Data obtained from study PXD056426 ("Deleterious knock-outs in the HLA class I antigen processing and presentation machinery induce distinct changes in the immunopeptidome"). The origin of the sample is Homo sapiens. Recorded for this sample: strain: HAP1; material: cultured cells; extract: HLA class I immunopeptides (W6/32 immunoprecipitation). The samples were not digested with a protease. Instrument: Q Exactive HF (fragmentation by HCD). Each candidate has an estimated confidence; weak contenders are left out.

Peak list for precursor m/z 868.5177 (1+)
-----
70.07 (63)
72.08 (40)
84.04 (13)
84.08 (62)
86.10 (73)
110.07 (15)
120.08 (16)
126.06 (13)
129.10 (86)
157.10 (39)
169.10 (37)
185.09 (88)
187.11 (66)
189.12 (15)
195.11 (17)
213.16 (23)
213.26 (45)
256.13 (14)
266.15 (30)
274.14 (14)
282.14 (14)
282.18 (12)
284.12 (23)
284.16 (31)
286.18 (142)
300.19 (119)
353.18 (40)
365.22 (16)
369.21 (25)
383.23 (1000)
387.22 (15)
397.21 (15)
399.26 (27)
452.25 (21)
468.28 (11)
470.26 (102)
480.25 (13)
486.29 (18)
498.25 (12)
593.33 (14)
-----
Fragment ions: 189.12 is y2 +AV, 286.18 is y3 +P, 383.23 is y4 +P, 470.26 is y5 +S, 187.11 is b2 +SV, 300.19 is b3 +L, 399.26 is b4 +V, 486.29 is b5 +S, 365.22 is y4-H2O, 452.25 is y5-H2O, 468.28 is b5-H2O, 157.10 is int. SP-CO, 169.10 is int. PA, 185.09 is int. SP, 195.11 is int. PP, 213.16 is int. VL, 266.15 is int. PPA, 282.14 is int. SPP, 284.16 is int. VSP, 353.18 is int. SPPA, 70.07 is imm P, 72.08 is imm V, 86.10 is imm L/I
Candidates:
1. SVLVSPPAV [90%]
2. ALTPSLPGL [5%]
Modifications: none
Calculated mass: 867.5066 Da
Mass error: +4.4 ppm
Intensity explained: 83%
Backbone bonds with an ion: 6 of 8
Neutral mass: 867.510 Da